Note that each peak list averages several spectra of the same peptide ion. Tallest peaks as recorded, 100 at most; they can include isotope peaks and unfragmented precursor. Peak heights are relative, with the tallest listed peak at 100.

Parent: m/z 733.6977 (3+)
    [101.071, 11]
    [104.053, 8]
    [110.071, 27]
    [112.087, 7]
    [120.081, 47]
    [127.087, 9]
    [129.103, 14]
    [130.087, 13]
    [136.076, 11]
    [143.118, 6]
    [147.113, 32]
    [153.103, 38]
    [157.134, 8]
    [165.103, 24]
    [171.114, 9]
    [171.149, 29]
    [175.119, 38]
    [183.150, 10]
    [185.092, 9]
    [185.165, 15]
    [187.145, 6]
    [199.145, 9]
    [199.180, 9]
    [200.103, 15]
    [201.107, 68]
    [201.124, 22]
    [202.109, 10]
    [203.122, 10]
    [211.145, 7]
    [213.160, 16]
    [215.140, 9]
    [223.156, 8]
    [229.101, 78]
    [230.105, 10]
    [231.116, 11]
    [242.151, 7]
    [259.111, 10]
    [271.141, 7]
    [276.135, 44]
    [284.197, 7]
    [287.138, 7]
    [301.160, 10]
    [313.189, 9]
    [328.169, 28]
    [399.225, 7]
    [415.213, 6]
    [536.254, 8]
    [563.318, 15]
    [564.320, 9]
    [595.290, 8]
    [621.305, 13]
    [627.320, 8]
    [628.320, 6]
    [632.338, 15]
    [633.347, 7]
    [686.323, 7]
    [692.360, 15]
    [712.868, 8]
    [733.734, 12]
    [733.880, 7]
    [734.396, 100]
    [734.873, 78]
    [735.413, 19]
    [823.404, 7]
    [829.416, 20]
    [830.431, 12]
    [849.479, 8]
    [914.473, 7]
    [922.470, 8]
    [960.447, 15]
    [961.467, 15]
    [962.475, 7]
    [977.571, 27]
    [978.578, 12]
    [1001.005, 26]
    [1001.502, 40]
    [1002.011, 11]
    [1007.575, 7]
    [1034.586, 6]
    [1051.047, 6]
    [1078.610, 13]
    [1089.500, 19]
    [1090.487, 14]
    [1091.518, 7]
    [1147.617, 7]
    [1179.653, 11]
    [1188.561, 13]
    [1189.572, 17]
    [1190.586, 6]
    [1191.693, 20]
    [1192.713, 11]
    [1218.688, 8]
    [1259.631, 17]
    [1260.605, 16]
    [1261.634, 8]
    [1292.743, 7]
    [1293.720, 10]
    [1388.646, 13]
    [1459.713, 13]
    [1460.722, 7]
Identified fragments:
104.053,Imm-M
110.071,Imm-H
112.087,Imm-R-NH3
175.119,y1
201.107,a2
202.109,a2 isotope
229.101,b2
230.105,b2 isotope
284.197,VLA internal
328.169,b3
399.225,VLAD internal
415.213,y7++
536.254,y9-H2O++
563.318,y5
564.320,y5 isotope
621.305,y11-H2O++
627.320,b6
628.320,b6 isotope
686.323,y12-NH3++
692.360,y6
829.416,y7
830.431,y7 isotope
922.470,b9-H2O
960.447,y8
1089.500,y9
1090.487,y9 isotope
1188.561,y10
1189.572,y10 isotope
1190.586,y10 2nd isotope
1388.646,y12
1459.713,y13
1460.722,y13 isotope
Proposed peptides:
1. PMVLADIAQ[Deamidated]AVEMHESTISR | confident, 99%
Elemental formula: C93H155N25O32S2
Calculated monoisotopic mass: 2198.0711 Da
Share of listed intensity explained: 33%
Bond coverage: 12 of 19
From protein: RNA polymerase sigma-54 factor (rpoN, P24255)

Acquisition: The origin of the sample is Escherichia coli. Method used for fragmentation: HCD.